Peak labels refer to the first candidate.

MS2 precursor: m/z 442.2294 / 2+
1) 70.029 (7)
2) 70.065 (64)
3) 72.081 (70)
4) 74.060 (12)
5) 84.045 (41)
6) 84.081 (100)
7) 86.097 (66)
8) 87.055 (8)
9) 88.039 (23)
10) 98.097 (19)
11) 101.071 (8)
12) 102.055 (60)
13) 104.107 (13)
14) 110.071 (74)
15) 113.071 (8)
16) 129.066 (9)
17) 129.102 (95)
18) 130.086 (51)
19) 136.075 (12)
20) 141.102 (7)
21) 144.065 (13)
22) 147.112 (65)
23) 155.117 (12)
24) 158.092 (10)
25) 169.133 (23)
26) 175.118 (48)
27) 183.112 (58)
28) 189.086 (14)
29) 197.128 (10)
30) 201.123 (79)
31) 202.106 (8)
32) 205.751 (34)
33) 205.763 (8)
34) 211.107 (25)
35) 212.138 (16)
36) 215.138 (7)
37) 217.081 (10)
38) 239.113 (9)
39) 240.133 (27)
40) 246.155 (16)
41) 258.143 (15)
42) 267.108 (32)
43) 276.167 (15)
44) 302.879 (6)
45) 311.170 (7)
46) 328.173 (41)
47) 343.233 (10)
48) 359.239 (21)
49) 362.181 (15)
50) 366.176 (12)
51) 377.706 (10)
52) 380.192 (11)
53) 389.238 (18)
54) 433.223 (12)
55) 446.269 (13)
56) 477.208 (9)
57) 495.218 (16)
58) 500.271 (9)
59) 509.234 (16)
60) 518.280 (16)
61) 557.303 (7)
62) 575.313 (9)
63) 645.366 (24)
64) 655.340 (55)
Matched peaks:
immonium V	72.08
immonium E-H2O	84.05
immonium K-NH3	84.08
immonium L/I	86.10
a(1)	102.06
immonium H	110.07
y(1)-H2O	129.10
y(1)-NH3	130.09
y(1)	147.11
a(2)	201.12
b(2)-H2O	211.11
HE-CO internal	239.11
y(2)-H2O	258.14
HE internal	267.11
y(5)²⁺	328.17
HEL-H2O internal	362.18
b(3)	366.18
y(6)²⁺	377.71
HEL internal	380.19
y(3)	389.24
prec-H2O²⁺	433.22
b(4)-H2O	477.21
b(4)	495.22
y(4)-H2O	500.27
HELE internal	509.23
y(4)	518.28
y(5)	655.34
Best match: (ac)-SVHELEK
Probability: 85%
Competing matches: n/a
Formula: C38H62N10O14; Mass error: -0.5 ppm; Explained intensity: 62%; Cleavages seen: 5 of 6; Protein: Myosin-9 (Myh9, Q8VDD5); Observed mass: 882.444 Da; Order not fixed by the main ion series: L5-E6

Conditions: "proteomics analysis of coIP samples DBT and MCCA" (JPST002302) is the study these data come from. The biological source of the sample is Mus musculus. Experimental condition: genotype: wild type; treatment: anti-MCCA antibody pull-down. Proteolysis was carried out with trypsin. Acquisition: HCD on Q Exactive.